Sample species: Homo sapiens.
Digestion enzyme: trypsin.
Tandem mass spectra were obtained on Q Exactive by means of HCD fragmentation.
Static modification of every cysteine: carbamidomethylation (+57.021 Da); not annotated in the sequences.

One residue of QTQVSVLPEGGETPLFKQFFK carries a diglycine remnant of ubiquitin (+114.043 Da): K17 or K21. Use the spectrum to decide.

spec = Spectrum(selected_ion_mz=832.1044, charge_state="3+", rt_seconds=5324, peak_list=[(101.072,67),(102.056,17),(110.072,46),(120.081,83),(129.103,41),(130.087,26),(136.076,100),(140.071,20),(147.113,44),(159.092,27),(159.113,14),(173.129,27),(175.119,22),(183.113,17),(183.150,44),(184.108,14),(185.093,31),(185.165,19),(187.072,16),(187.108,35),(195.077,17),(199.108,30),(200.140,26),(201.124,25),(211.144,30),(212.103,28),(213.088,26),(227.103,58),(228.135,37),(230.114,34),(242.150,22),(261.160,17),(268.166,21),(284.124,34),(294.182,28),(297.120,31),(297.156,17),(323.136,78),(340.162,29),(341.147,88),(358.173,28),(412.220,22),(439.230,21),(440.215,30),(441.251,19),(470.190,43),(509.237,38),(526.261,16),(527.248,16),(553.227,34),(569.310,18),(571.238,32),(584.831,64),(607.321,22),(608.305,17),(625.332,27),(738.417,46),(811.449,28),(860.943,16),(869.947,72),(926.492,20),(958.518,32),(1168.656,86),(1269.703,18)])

Answer: K17 (QTQVSVLPEGGETPLFK[GG]QFFK). When tested against y(1) at 147.113, y(2) at 294.182 and y(3) at 441.251, the placement at K17 holds and the placement at K21 does not.

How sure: almost certain
Peak assignments:
- a(1), 101.072
- immonium E, 102.056
- immonium F, 120.081
- y(1)-H2O, 129.103
- y(1)-NH3, 130.087
- y(1), 147.113
- internal VS-CO, 159.113
- internal LP-CO, 183.150
- internal EG, 187.072
- internal VS, 187.108
- internal TP, 199.108
- internal QV-CO, 200.140
- internal LP, 211.144
- b(2)-H2O, 212.103
- b(2)-NH3, 213.088
- internal PE, 227.103
- internal QV, 228.135
- b(2), 230.114
- internal LF, 261.160
- internal PEG, 284.124
- y(2), 294.182
- b(3)-H2O, 340.162
- b(3)-NH3, 341.147
- b(3), 358.173
- b(4)-H2O, 439.230
- b(4)-NH3, 440.215
- y(3), 441.251
- internal PEGGE, 470.190
- b(5)-H2O, 526.261
- b(5)-NH3, 527.248
- y(4), 569.310
- internal PEGGET, 571.238
- y(8) 2+, 584.831
- b(6)-H2O, 625.332
- b(7)-H2O, 738.417
- y(5), 811.449
- y(14)-H2O 2+, 860.943
- y(14) 2+, 869.947
- y(15) 2+, 926.492
- y(6), 958.518
- y(8), 1168.656
- y(9), 1269.703